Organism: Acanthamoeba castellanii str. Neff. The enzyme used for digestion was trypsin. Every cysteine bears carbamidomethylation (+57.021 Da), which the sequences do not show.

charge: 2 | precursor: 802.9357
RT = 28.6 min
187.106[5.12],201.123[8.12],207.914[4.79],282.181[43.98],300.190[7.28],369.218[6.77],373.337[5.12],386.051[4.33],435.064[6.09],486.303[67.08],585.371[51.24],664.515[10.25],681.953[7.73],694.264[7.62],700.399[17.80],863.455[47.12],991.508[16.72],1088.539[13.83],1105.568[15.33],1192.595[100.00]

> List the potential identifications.
* VSIISNQYDVPLTR, 99%

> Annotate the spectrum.
* 187.11 = b2
* 201.12 = int. SI
* 282.18 = b3-H2O
* 300.19 = b3
* 486.30 = y4
* 585.37 = y5
* 700.40 = y6
* 863.46 = y7
* 991.51 = y8
* 1088.54 = y9-NH3
* 1105.57 = y9
* 1192.60 = y10

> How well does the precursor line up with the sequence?
-0.1 ppm, based on a calculated m/z of 802.9358.